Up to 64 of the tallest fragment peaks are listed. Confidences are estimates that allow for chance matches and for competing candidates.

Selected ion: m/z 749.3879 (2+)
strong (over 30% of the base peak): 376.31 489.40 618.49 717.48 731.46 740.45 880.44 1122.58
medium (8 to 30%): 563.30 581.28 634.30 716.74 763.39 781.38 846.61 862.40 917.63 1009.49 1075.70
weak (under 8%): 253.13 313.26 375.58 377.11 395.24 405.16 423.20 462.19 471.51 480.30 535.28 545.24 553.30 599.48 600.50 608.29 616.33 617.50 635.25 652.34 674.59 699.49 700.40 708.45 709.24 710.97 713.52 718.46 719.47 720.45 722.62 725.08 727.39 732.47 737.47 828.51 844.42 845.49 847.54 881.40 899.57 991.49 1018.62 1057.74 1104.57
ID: [+229.1629]-M[+15.9949]C[+57.0215]DEDIIK[+229.1629]
Confidence: high
Mods: a TMT 6/10/11-plex tag on the N-terminus, oxidation on M1, carbamidomethylation on C2 and a TMT 6/10/11-plex tag on K8
Molecular formula: C57[13C]8H110N12[15N]2O21S2
Matched intensity: 57%
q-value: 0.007
From protein: E3 ISG15--protein ligase HERC5 (HERC5, Q9UII4)
Protein's organism: Homo sapiens
Neutral mass: 1496.761 Da
What each peak is:
* 376.31 = y(1)
* 489.40 = y(2)
* 717.48 = y(4)
* 846.61 = y(5)
* 652.34 = b(3)
* 781.38 = b(4)
* 1009.49 = b(6)
* 1122.58 = b(7)
* 699.49 = y(4)-H2O
* 828.51 = y(5)-H2O
* 634.30 = b(3)-H2O
* 763.39 = b(4)-H2O
* 991.49 = b(6)-H2O
* 740.45 = prec-H2O^2
* 377.11 = y(1) isotope
* 635.25 = b(3)-H2O isotope
* 700.40 = y(4)-H2O isotope
* 718.46 = y(4) isotope
* 847.54 = y(5) isotope

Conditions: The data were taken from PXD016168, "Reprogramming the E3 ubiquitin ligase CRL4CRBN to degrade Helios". Organism of origin: Homo sapiens. Sample details: run type: fraction series; strain: Jurkat; material: cells; health: T-cell acute lymphoblastic leukemia cell line; time: 4 hours; tmt channels: vehicle (DMSO) x3, ALV1 1 µM, ALV2 1 µM; fraction: 23. The digesting enzyme was trypsin. Data were collected with CID fragmentation on Orbitrap Fusion Lumos. Fragments were measured at unit resolution, so match them within 0.5 m/z.